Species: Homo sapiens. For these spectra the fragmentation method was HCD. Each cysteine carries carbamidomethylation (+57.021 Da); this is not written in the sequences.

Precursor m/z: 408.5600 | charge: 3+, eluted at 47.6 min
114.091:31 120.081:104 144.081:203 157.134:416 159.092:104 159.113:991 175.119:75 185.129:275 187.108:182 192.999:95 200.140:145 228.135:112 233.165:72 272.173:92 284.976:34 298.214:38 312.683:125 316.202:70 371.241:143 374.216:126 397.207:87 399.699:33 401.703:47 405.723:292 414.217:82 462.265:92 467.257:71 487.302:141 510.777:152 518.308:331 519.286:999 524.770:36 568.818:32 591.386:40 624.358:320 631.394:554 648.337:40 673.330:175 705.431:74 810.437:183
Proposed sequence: SVNLWHLAQR (high)
Chemical formula: C55H86N18O14 | Theoretical neutral mass: 1222.6571 Da | Error: +0.9 ppm | Intensity explained: 68% | Bond coverage: 8 of 9 | Observed mass: 1222.658 Da | Stretches of unproven order: A8-Q9
Annotation:
114.091 31 none
120.081 104 none
144.081 203 none
157.134 416 int LA-CO
159.092 104 imm W
159.113 991 a2
175.119 75 y1
185.129 275 int LA
187.108 182 b2
192.999 95 none
200.140 145 int NL-CO
228.135 112 int NL
233.165 72 none
272.173 92 none
284.976 34 none
298.214 38 none
312.683 125 y5++
316.202 70 none
371.241 143 none
374.216 126 y3
397.207 87 b4-NH3
399.699 33 none
401.703 47 none
405.723 292 y6++
414.217 82 int NLW
462.265 92 y7++
467.257 71 none
487.302 141 y4
510.777 152 y8-NH3++
518.308 331 none
519.286 999 y8++
524.770 36 none
568.818 32 y9++
591.386 40 none
624.358 320 y5
631.394 554 none
648.337 40 none
673.330 175 none
705.431 74 none
810.437 183 y6